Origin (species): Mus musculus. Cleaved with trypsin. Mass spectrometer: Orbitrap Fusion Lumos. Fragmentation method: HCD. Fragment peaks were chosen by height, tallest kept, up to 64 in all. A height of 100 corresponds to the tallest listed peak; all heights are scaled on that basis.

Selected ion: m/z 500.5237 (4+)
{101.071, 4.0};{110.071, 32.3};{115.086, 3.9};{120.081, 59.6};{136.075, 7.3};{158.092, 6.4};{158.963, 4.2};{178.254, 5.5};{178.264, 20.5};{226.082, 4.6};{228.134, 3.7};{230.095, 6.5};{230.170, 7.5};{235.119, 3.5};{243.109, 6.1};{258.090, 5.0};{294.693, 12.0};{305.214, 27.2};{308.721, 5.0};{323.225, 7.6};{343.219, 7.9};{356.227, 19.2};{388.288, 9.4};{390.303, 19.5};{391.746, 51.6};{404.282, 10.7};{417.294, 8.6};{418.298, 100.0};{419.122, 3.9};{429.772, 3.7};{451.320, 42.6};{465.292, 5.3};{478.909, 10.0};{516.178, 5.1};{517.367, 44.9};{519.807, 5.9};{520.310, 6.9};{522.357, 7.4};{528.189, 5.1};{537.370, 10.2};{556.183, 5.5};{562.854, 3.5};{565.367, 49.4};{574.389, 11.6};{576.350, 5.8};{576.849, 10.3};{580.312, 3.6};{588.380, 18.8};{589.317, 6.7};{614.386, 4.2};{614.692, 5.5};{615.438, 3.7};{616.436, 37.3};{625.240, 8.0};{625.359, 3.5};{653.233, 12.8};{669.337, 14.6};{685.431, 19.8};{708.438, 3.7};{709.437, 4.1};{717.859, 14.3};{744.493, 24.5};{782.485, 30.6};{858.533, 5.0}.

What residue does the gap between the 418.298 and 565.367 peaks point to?
The gap amounts to 147.069; the matching residue is phenylalanine (F) at residue mass 147.068.

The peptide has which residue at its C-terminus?
K, lysine.

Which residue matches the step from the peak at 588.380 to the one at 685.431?
The spacing comes out at 97.051. That corresponds to proline (P), residue mass 97.053.

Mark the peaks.
m/z 110.07: immonium H
m/z 120.08: immonium F
m/z 230.10: internal-PC(cam)-CO
m/z 235.12: internal-HP
m/z 258.09: internal-PC(cam)
m/z 294.69: y2^2
m/z 305.21: cleaved tag
m/z 343.22: y3^2
m/z 390.30: a1
m/z 391.75: y4^2
m/z 418.30: b1
m/z 419.12: internal-C(cam)EE
m/z 451.32: y1
m/z 478.91: y9^3
m/z 516.18: internal-PC(cam)EE
m/z 537.37: a2
m/z 556.18: internal-C(cam)EEH
m/z 565.37: b2
m/z 580.31: y7-H2O^2
m/z 588.38: y2
m/z 589.32: y7^2
m/z 653.23: internal-PC(cam)EEH
m/z 669.34: y8^2
m/z 685.43: y3
m/z 717.86: y9^2
m/z 782.49: y4

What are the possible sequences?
{"(tmtpro)-LFPC(cam)EEHPPHK(tmtpro)": "99%"}

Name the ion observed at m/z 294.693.
m/z 294.693 corresponds to y2^2, i.e. the last 2 residues (HK), charge 2+.

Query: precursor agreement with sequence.
Against the calculated m/z of 500.5233, the error is +0.7 ppm.

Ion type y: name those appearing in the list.
y1, y2, y3, y4, y7, y8 and y9.

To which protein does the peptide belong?
BAG family molecular chaperone regulator 5 (Bag5, Q8CI32), residues 357 to 367.